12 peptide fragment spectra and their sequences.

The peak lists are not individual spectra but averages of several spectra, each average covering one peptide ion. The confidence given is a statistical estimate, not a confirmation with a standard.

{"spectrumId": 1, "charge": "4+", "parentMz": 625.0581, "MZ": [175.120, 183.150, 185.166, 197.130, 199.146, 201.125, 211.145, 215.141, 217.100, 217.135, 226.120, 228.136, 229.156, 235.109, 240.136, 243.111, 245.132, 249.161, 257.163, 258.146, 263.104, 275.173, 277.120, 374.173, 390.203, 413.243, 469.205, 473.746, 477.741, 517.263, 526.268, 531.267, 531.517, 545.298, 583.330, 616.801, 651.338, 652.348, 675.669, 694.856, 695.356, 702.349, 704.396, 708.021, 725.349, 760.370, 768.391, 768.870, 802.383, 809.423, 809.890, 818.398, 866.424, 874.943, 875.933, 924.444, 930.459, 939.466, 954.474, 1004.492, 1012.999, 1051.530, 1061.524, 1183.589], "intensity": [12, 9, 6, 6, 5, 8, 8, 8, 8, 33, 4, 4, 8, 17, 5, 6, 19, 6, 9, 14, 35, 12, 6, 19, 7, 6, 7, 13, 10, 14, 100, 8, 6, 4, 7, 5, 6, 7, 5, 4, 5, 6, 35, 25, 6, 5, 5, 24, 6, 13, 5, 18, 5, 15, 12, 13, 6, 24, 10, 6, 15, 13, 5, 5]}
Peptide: FDIPFELVSHEGLSRNEHDQK [high]
PTMs: none
Fragment matches: y2 at 275.173, y3 at 390.203, y10 at 1183.589, y12²⁺ at 725.349, y13²⁺ at 768.870, y14²⁺ at 818.398, y15²⁺ at 874.943, y16²⁺ at 939.466, y17²⁺ at 1012.999, y17³⁺ at 675.669, y18²⁺ at 1061.524, y18³⁺ at 708.021, y18⁴⁺ at 531.267, b2 at 263.104, y2-H2O at 257.163, y2-NH3 at 258.146, y14-NH3²⁺ at 809.890, y15-NH3²⁺ at 866.424, y16-H2O²⁺ at 930.459, y17-NH3²⁺ at 1004.492, a2 at 235.109, PFE internal at 374.173, y18⁴⁺ M+1 at 531.517

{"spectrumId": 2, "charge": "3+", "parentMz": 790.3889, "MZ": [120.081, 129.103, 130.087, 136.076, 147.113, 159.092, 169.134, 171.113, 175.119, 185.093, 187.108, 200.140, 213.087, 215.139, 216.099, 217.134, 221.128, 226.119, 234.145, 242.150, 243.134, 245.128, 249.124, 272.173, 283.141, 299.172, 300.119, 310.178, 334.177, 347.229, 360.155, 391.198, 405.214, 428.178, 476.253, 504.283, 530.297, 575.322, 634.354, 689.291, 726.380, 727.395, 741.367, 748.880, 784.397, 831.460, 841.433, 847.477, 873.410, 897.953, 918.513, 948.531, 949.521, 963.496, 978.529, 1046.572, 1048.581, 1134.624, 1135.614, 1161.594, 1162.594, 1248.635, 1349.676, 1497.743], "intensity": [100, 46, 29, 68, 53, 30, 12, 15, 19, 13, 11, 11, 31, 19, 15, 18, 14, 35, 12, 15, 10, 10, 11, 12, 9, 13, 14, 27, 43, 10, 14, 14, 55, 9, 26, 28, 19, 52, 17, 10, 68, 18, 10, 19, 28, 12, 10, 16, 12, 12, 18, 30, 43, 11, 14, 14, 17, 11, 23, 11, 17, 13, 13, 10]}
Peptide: FPDSQNLAFTSDQAGRPQVYK [high]
PTMs: none
Fragment matches: y1 at 147.113, y2 at 310.178, y5 at 634.354, y7 at 847.477, y8 at 918.513, y9 at 1046.572, y10 at 1161.594, y11 at 1248.635, y12 at 1349.676, y13²⁺ at 748.880, y14²⁺ at 784.397, y16²⁺ at 897.953, y20³⁺ at 741.367, b2 at 245.128, b3 at 360.155, b6 at 689.291, b8 at 873.410, y1-H2O at 129.103, y1-NH3 at 130.087, a2 at 217.134, NLA internal at 299.172, PDS internal at 300.119, QVY internal at 391.198, PDSQ internal at 428.178, imm F at 120.081, imm Y at 136.076

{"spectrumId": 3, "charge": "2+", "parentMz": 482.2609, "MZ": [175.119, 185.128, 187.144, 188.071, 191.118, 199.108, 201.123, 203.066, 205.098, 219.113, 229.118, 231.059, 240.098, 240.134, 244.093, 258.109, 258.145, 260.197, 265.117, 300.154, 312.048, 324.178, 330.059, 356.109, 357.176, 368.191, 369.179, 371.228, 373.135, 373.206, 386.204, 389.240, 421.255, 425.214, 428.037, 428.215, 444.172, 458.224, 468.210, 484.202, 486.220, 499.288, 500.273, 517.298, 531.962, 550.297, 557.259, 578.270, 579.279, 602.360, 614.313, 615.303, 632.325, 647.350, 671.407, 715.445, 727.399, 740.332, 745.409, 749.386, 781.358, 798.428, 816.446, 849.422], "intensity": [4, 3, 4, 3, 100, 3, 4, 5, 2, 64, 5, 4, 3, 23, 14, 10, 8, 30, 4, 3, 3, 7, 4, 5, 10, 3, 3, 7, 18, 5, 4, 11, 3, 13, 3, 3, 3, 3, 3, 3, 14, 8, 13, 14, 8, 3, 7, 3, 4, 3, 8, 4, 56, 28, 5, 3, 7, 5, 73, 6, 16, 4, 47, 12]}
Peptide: FAIDQEKL [high]
PTMs: none
Fragment matches: y2 at 260.197, y3 at 389.240, y4 at 517.298, y5 at 632.325, y6 at 745.409, y6²⁺ at 373.206, y7 at 816.446, b2 at 219.113, y3-H2O at 371.228, y4-H2O at 499.288, y4-NH3 at 500.273, y5-H2O at 614.313, y5-NH3 at 615.303, y6-H2O at 727.399, y7-H2O at 798.428, a2 at 191.118, AI internal at 185.128, ID-CO internal at 201.123, ID internal at 229.118, QE-H2O internal at 240.098, EK-H2O internal at 240.134, DQ internal at 244.093, QE internal at 258.109, EK internal at 258.145, AID internal at 300.154, IDQ internal at 357.176, QEK-H2O internal at 368.191, DQE internal at 373.135, QEK internal at 386.204, AIDQ internal at 428.215, IDQE internal at 486.220

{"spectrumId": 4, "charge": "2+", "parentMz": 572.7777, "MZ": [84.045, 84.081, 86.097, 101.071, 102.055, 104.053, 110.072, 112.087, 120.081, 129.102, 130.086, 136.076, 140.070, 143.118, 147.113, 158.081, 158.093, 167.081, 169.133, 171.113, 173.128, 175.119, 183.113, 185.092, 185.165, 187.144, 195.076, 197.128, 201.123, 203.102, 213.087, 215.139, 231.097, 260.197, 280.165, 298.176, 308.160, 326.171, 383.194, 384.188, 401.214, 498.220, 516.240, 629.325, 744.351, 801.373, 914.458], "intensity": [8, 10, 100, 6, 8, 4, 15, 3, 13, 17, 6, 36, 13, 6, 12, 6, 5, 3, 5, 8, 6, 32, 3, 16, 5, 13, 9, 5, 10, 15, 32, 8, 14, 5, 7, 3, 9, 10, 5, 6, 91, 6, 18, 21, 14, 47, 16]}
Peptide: ETLGDIDPER [high]
PTMs: none
Fragment matches: y1 at 175.119, y7 at 801.373, y8 at 914.458, b2 at 231.097, b4 at 401.214, b5 at 516.240, b6 at 629.325, b7 at 744.351, y1-NH3 at 158.093, y3-NH3 at 384.188, b2-H2O at 213.087, b3-H2O at 326.171, b4-H2O at 383.194, b5-H2O at 498.220, a1 at 102.055, a2 at 203.102, LG-CO internal at 143.118, LG internal at 171.113, TL-CO internal at 187.144, TL-H2O internal at 197.128, TL internal at 215.139, imm E-H2O at 84.045, imm L/I at 86.097, imm R-NH3 at 112.087

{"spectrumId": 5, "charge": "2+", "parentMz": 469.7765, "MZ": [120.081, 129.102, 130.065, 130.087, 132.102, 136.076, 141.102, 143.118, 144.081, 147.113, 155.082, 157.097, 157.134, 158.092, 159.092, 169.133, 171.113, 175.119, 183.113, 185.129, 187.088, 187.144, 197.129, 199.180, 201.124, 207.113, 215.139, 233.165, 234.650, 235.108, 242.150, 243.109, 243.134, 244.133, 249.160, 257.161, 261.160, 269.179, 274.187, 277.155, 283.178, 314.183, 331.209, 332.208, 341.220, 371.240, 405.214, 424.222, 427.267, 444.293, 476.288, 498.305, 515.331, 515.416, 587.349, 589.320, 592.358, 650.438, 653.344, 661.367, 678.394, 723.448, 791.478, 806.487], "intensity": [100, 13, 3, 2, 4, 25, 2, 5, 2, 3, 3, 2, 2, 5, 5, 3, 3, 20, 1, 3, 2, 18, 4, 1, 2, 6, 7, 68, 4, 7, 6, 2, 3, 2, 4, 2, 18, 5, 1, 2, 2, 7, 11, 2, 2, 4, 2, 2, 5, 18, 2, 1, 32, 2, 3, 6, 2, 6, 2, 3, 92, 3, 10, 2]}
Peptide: FLYALGVR [high]
PTMs: none
Fragment matches: y1 at 175.119, y2 at 274.187, y3 at 331.209, y4 at 444.293, y5 at 515.331, y6 at 678.394, y7 at 791.478, b2 at 261.160, b3 at 424.222, y1-NH3 at 158.092, y2-NH3 at 257.161, y3-NH3 at 314.183, y4-NH3 at 427.267, y5-NH3 at 498.305, y6-NH3 at 661.367, a2 at 233.165, GV-CO internal at 129.102, LG-CO internal at 143.118, GV internal at 157.097, AL-CO internal at 157.134, LG internal at 171.113, AL internal at 185.129, YA-CO internal at 207.113, YA internal at 235.108, ALG internal at 242.150, LY-CO internal at 249.160, LY internal at 277.155, ALGV internal at 341.220, YALG internal at 405.214, imm F at 120.081, imm Y at 136.076, y3 M+1 at 332.208

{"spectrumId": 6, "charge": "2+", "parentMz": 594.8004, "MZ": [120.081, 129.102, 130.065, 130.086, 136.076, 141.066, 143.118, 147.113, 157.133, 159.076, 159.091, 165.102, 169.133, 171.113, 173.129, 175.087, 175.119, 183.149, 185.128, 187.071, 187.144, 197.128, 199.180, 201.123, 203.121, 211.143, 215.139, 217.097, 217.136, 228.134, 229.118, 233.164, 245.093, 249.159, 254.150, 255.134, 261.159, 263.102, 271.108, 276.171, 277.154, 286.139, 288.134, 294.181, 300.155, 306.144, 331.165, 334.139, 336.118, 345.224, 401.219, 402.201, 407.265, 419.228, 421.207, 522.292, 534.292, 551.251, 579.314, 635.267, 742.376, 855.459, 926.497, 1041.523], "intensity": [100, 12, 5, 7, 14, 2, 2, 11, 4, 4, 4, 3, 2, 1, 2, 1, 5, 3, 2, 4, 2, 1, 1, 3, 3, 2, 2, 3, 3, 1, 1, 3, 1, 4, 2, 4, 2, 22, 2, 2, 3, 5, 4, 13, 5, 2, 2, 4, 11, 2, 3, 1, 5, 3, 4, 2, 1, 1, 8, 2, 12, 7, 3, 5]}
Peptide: FN[Deamidated]ALYGDIFK [high]
PTMs: deamidation on N2
Fragment matches: y1 at 147.113, y2 at 294.181, y3 at 407.265, y4 at 522.292, y5 at 579.314, y6 at 742.376, y7 at 855.459, y8 at 926.497, y9 at 1041.523, b2 at 263.102, b3 at 334.139, y1-H2O at 129.102, y1-NH3 at 130.086, y2-H2O at 276.171, y2-NH3 at 277.154, y7-H2O²⁺ at 419.228, b2-H2O at 245.093, a3 at 306.144, AL-CO internal at 157.133, N[Deamidated]A-CO internal at 159.076, AL internal at 185.128, N[Deamidated]A internal at 187.071, DI-CO internal at 201.123, DI internal at 229.118, IF-CO internal at 233.164, IF internal at 261.159, GDI internal at 286.139, N[Deamidated]AL internal at 300.155, YGD internal at 336.118, imm F at 120.081, imm Y at 136.076

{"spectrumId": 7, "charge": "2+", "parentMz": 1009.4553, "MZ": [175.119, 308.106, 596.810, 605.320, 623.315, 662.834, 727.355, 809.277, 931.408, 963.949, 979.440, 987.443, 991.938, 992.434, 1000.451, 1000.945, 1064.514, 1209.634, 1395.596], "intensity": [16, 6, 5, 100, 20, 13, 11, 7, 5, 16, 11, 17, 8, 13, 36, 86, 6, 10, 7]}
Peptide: FC[Carbamidomethyl]QEEDKSTNRPYTSR [fairly high]
PTMs: carbamidomethylation on C2
Fragment matches: y1 at 175.119, y5 at 623.315, y10 at 1209.634, y10²⁺ at 605.320, y11²⁺ at 662.834, y12²⁺ at 727.355, b2 at 308.106, b6 at 809.277, b11 at 1395.596, y9-NH3 at 1064.514, y10-NH3²⁺ at 596.810, p-H2O²⁺ at 1000.451, p-NH3²⁺ at 1000.945

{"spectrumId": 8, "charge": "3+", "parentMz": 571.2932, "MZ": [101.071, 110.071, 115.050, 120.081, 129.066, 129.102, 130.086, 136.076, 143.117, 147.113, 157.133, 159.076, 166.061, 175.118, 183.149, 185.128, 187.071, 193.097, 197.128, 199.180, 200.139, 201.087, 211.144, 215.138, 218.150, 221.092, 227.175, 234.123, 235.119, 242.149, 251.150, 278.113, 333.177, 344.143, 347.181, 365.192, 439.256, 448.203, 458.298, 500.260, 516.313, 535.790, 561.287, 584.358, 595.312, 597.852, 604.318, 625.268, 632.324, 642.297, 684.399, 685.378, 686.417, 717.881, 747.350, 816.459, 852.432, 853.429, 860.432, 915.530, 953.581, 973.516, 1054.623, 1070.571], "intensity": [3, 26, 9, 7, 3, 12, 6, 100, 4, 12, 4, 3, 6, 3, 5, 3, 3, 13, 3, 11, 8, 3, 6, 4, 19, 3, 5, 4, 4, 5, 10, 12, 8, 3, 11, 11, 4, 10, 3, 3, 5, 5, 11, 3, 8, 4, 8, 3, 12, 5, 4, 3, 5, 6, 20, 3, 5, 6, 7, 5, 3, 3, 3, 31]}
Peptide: GGYNIHPLIDALDDAK [high]
PTMs: none
Fragment matches: y1 at 147.113, y2 at 218.150, y3 at 333.177, y4 at 448.203, y5 at 561.287, y6 at 632.324, y7 at 747.350, y8 at 860.432, y9 at 973.516, y10 at 1070.571, y10²⁺ at 535.790, y11²⁺ at 604.318, y13²⁺ at 717.881, b2 at 115.050, b3 at 278.113, b6 at 642.297, b8 at 852.432, y1-H2O at 129.102, y1-NH3 at 130.086, y2-H2O at 200.139, y11-H2O²⁺ at 595.312, b6-NH3 at 625.268, AL-CO internal at 157.133, DA-CO internal at 159.076, PL-CO internal at 183.149, AL internal at 185.128, DA internal at 187.071, GY-CO internal at 193.097, LI-CO internal at 199.180, PL internal at 211.144, GY internal at 221.092, LI internal at 227.175, HP internal at 235.119, IH internal at 251.150, LDD internal at 344.143, NIH internal at 365.192, PLID internal at 439.256, imm H at 110.071, imm Y at 136.076

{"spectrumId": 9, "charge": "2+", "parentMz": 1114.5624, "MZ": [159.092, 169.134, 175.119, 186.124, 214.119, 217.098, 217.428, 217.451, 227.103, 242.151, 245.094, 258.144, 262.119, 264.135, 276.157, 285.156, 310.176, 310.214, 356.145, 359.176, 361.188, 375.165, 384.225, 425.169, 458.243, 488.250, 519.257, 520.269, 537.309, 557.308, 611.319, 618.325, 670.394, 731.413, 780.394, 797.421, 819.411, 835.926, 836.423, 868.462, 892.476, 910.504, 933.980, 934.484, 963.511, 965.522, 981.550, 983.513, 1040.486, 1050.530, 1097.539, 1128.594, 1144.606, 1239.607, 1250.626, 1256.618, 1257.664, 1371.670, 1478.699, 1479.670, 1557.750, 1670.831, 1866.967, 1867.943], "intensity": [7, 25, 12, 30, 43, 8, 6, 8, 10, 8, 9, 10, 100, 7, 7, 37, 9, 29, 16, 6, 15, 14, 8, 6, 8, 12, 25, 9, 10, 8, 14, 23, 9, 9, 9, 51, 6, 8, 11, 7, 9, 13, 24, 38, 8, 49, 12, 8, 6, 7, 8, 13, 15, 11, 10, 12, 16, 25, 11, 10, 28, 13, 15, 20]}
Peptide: FN[Deamidated]VPVLWDQYPHIVGWEK [fairly high]; alternatively FNVPVLWDQ[Deamidated]YPHIVGWEK [very low]
Localization is not certain.
PTMs: deamidation on N2
Fragment matches for the leading candidate: y2 at 276.157, y4 at 519.257, y5 at 618.325, y6 at 731.413, y7 at 868.462, y8 at 965.522, y9 at 1128.594, y11 at 1371.670, y12 at 1557.750, y13 at 1670.831, y13²⁺ at 835.926, y15 at 1866.967, y15²⁺ at 933.980, y16²⁺ at 983.513, y2-H2O at 258.144, y10-NH3 at 1239.607, b2-H2O at 245.094, PVL internal at 310.214, PVLWD internal at 611.319, imm W at 159.092, y4 M+1 at 520.269, y13²⁺ M+1 at 836.423, y15²⁺ M+1 at 934.484, y15 M+1 at 1867.943

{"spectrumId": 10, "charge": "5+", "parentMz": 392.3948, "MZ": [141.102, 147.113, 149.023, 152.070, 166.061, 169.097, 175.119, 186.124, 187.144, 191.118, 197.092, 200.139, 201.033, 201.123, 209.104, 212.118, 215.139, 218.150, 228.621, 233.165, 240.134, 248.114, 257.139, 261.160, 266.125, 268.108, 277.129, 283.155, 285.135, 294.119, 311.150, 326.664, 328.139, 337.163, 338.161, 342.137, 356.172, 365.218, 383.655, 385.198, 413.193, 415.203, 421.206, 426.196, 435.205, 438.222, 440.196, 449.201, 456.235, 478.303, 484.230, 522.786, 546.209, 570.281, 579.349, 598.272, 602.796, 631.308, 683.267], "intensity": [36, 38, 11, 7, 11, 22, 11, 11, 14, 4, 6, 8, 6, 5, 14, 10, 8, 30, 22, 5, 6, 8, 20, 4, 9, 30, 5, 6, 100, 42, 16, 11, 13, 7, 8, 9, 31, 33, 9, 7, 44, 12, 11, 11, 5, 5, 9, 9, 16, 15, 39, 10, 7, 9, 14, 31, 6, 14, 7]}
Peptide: FHAGANVGC[Carbamidomethyl]GRDHTLFAK [high]
PTMs: carbamidomethylation on C9
Fragment matches: y1 at 147.113, y2 at 218.150, y3 at 365.218, y4 at 478.303, y5 at 579.349, y9²⁺ at 522.786, y10²⁺ at 602.796, y11²⁺ at 631.308, y11³⁺ at 421.206, b2 at 285.135, b3 at 356.172, b4 at 413.193, b5 at 484.230, b6 at 598.272, y2-H2O at 200.139, y2-NH3 at 201.123, b3-H2O at 338.161, a2 at 257.139, a4 at 385.198, a5 at 456.235, a6 at 570.281, TL-CO internal at 187.144, HA internal at 209.104, TL internal at 215.139, LF-CO internal at 233.165, LF internal at 261.160, HAG internal at 266.125, HAGA internal at 337.163

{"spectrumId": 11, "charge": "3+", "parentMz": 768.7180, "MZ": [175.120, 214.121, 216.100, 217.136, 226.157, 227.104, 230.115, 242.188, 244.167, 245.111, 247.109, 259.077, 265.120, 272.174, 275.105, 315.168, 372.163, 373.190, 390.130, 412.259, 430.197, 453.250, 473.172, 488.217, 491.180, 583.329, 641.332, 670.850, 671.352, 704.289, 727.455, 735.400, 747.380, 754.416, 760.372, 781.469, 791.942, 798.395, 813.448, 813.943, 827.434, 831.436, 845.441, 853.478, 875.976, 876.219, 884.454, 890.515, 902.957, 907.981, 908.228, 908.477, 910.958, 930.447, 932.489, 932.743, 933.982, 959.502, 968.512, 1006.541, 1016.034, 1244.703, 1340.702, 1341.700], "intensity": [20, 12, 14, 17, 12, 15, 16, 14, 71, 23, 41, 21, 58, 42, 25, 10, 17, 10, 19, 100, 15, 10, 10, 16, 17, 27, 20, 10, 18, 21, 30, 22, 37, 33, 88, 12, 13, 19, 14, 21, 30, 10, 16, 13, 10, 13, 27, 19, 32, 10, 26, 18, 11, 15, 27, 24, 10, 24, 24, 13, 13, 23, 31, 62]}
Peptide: EYDTN[Deamidated]VLKPFQDVLNDPAPK [fairly high]; alternatively EYDTNVLKPFQ[Deamidated]DVLNDPAPK [very low]
Localization is not certain.
PTMs: deamidation on N5
Fragment matches for the leading candidate: y2 at 244.167, y4 at 412.259, y6 at 641.332, y7 at 754.416, y8 at 853.478, y9 at 968.512, y12 at 1340.702, y12²⁺ at 670.850, y18³⁺ at 671.352, y2-H2O at 226.157, b2-H2O at 275.105, b3-H2O at 390.130, b4-H2O at 491.180, a2 at 265.120, PFQ internal at 373.190, PFQD internal at 488.217

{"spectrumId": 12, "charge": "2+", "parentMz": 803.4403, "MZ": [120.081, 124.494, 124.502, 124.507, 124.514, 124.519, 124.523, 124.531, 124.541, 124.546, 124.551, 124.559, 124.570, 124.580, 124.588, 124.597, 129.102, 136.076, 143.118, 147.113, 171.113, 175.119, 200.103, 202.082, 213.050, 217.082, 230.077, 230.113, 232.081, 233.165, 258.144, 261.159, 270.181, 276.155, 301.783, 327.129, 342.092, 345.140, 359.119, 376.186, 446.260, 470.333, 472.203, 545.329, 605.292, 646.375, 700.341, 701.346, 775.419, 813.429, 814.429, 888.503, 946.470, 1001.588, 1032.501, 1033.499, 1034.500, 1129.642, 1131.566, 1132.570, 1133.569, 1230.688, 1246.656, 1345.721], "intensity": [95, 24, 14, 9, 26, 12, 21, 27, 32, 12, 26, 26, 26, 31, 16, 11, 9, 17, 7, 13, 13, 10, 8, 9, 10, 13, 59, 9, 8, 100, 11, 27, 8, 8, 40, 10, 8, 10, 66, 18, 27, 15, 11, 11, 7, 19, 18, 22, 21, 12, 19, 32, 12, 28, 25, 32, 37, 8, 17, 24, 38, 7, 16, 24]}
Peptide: FIDTQLLETVGLEK [high]
PTMs: none
Fragment matches: y1 at 147.113, y2 at 276.155, y4 at 446.260, y5 at 545.329, y6 at 646.375, y7 at 775.419, y8 at 888.503, y9 at 1001.588, y10 at 1129.642, y11 at 1230.688, y12 at 1345.721, b2 at 261.159, b3 at 376.186, b5 at 605.292, y1-H2O at 129.102, y2-H2O at 258.144, b6-NH3 at 701.346, b7-NH3 at 814.429, a2 at 233.165, VGL internal at 270.181, DTQ-H2O internal at 327.129, DTQ internal at 345.140, imm F at 120.081

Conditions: The analysed material came from Escherichia coli. Frag. method: HCD.